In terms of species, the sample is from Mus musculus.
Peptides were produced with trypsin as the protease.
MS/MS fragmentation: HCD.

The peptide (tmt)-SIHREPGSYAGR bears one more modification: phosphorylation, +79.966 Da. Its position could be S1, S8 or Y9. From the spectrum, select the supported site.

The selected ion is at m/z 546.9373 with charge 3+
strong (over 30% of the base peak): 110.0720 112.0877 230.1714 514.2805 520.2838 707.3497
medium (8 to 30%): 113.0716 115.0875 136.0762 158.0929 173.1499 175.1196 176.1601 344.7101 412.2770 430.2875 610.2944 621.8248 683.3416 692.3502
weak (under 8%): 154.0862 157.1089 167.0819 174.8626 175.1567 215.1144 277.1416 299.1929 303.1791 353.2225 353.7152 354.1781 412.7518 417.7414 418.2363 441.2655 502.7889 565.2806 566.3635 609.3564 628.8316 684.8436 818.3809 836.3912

The assignment to S1 agrees with y6 at 610.2944, y11^2 at 621.8248 and y7 at 707.3497, while the assignment to S8 does not. y6 at 610.2944, y11^2 at 621.8248 and y7 at 707.3497 will fit S1 but will not fit Y9. (tmt)-S(ph)IHREPGSYAGR, with S1 as the site.

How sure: 0.99
Annotation:
110.0720  imm. H
112.0877  imm. R-NH3
136.0762  imm. Y
157.1089  y1-H2O
158.0929  y1-NH3
175.1196  y1
215.1144  y2-NH3
230.1714  whole tag
277.1416  y5^2
303.1791  y3
353.2225  b4-H3PO4^2
354.1781  y7^2
412.2770  b2-H3PO4
417.7414  b5-H3PO4^2
514.2805  prec-H3PO4^3
565.2806  y10^2
610.2944  y6
621.8248  y11^2
707.3497  y7
818.3809  y8-H2O
836.3912  y8